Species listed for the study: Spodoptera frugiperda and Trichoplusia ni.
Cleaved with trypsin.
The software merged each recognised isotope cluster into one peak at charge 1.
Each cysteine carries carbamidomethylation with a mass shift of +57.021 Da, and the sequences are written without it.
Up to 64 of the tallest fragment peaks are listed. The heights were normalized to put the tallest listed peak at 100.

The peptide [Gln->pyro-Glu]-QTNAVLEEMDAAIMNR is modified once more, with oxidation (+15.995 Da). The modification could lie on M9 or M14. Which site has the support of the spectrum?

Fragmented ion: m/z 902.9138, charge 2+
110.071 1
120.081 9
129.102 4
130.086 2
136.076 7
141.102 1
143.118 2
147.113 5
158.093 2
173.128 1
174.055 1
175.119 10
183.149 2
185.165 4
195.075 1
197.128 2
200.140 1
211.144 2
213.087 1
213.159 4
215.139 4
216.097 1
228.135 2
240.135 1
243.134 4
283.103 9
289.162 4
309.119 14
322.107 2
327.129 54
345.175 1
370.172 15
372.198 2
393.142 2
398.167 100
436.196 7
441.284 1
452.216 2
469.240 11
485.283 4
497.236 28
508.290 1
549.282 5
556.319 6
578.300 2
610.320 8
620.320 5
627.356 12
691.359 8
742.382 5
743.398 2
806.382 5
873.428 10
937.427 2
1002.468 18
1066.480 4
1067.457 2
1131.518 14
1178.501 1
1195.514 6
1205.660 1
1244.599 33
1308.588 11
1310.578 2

Compatible with y3 at 436.196, y4 at 549.282 and y6 at 691.359: M14. Not compatible: M9. The site turns out to be M14: [Gln->pyro-Glu]-QTNAVLEEMDAAIM[Oxidation]NR.

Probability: 99%
Labelled peaks:
158.093 → y1-NH3
175.119 → y1
185.165 → int(VL-CO)
195.075 → b2-H2O
213.087 → b2
213.159 → int(VL)
215.139 → int(LE-CO)
216.097 → int(TN)
243.134 → int(LE)
289.162 → y2
309.119 → b3-H2O
327.129 → b3
370.172 → a4
372.198 → y3-CH4SO
398.167 → b4
436.196 → y3
469.240 → a5
485.283 → y4-CH4SO
497.236 → b5
549.282 → y4
556.319 → y5-CH4SO
610.320 → b6
620.320 → y5
627.356 → y6-CH4SO
691.359 → y6
742.382 → y7-CH4SO
806.382 → y7
873.428 → y8-CH4SO
937.427 → y8
1002.468 → y9-CH4SO
1066.480 → y9
1131.518 → y10-CH4SO
1178.501 → y10-NH3
1195.514 → y10
1244.599 → y11-CH4SO
1308.588 → y11